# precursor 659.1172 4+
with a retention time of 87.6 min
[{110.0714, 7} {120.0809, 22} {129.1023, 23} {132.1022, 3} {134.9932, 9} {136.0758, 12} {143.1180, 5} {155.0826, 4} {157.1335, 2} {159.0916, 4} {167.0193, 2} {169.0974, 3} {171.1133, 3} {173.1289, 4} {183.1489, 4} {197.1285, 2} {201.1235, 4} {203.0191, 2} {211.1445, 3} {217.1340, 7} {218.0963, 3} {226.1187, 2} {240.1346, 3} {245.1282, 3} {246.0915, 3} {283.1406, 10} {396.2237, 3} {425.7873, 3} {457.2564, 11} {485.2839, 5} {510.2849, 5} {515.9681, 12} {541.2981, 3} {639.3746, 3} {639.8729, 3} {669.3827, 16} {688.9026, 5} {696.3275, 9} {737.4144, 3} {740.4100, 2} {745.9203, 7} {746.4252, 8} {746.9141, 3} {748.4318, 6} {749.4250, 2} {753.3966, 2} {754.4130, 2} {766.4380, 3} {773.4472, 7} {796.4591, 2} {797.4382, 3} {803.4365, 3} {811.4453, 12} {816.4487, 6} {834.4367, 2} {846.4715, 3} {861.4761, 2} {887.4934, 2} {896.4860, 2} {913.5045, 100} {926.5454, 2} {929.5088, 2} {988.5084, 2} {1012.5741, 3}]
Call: PGQLNADLRKLAVNMVPFPRLHF
Match confidence: 99%
Alternative assignments: -
Calculated monoisotopic mass: 2632.4424 Da
Mass error: -1.0 ppm
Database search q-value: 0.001
Interpreted peaks: 669.3827 (y5), 816.4487 (y6), 913.5045 (y7), 457.2564 (y7 2+), 1012.5741 (y8), 155.0826 (b2), 283.1406 (b3), 396.2237 (b4), 696.3275 (b7), 639.3746 (b12 2+), 688.9026 (b13 2+), 745.9203 (b14 2+), 811.4453 (b15 2+), 541.2981 (b15 3+), 896.4860 (y7-NH3), 737.4144 (b14-NH3 2+), 143.1180 (internal-AV-CO), 171.1133 (internal-AV), 197.1285 (internal-VP), 217.1340 (internal-PF-CO), 218.0963 (internal-NM-CO), 245.1282 (internal-PF), 246.0915 (internal-NM), 110.0714 (H immonium), 120.0809 (F immonium), 639.8729 (b12 2+ iso1), 746.4252 (b14 2+ iso1)

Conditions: The study's record names Escherichia coli and Homo sapiens. Sample details: strain: A549; material: cells. Prep note: protease digestion skipped. Acquired on Orbitrap Exploris 480 with HCD.